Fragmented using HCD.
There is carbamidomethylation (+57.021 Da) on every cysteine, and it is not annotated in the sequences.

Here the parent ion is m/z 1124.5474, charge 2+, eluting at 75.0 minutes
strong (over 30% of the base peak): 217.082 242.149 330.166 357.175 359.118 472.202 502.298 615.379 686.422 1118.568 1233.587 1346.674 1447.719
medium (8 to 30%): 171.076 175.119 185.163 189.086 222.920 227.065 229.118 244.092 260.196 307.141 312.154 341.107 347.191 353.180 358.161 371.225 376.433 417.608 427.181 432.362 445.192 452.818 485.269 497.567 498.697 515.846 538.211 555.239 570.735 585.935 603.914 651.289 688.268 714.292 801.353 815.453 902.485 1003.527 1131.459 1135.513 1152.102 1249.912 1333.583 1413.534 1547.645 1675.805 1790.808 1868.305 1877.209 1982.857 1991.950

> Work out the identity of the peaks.
a2 = 189.086, b2 = 217.082, int. DL = 229.118, int. LQ = 242.149, int. QD = 244.092, y2 = 260.196, b3-H2O = 312.154, b3 = 330.166, int. LQD = 357.175, int. QDD = 359.118, y3-NH3 = 371.225, int. DDLT = 445.192, int. LQDD = 472.202, y4-NH3 = 485.269, y4 = 502.298, b5-H2O = 555.239, y5 = 615.379, y6 = 686.422, b6 = 688.268, b7 = 801.353, y7 = 815.453, y8 = 902.485, y9 = 1003.527, y10 = 1118.568, y11 = 1233.587, y12 = 1346.674, y13 = 1447.719, y15 = 1675.805

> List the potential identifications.
SELQDDLTLDDTSEALNQLK
Confidence: high, 95%
Alternative assignments: n/a

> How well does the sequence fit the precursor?
Theory gives m/z 1124.5450; the error is then +2.1 ppm.

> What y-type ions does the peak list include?
y2, y4, y5, y6, y7, y8, y9, y10, y11, y12, y13 and y15.